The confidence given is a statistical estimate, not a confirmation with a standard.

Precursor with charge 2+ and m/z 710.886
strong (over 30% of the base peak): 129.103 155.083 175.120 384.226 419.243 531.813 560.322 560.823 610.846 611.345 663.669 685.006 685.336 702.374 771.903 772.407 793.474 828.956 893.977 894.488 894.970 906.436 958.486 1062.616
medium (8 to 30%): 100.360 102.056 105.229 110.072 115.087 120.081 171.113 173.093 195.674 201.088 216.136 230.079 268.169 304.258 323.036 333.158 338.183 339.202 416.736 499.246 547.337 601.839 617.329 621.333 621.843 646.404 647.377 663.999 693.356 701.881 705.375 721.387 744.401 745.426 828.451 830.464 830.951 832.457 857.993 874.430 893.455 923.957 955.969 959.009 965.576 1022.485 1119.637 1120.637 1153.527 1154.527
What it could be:
1. EATGPATFVKPFR 99%
Modifications: none
Molecular formula: C66H101N17O18
Cleavages seen: 9 of 12
Organism: Acididesulfobacillus acetoxydans
Order not shown by the fragments: E1-A2, A6-T7, P11-F12
Interpreted peaks:
* 102.056 = a1
* 120.081 = immonium F
* 173.093 = a2
* 175.120 = y1
* 201.088 = b2
* 419.243 = y3
* 531.813 = y9++
* 547.337 = y4
* 560.322 = y10++
* 560.823 = y10++ iso1
* 601.839 = y11-H2O++
* 610.846 = y11++
* 611.345 = y11++ iso1
* 646.404 = y5
* 701.881 = p-H2O++
* 702.374 = p-NH3++
* 793.474 = y6
* 874.430 = b9
* 965.576 = y8
* 1062.616 = y9
* 1119.637 = y10
* 1120.637 = y10 iso1

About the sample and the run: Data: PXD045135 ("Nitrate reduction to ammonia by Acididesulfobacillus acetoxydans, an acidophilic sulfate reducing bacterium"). Organism(s): Acididesulfobacillus acetoxydans. Conditions of this sample: strain: DSM 29876; material: cells; medium: anoxic basal medium with glycerol and yeast extract; time: mid-exponential phase; treatment: sulfate as electron acceptor (20 mM sulfate). Digestion enzyme: trypsin. Spectra were acquired by HCD fragmentation; the instrument was Orbitrap Exploris 480.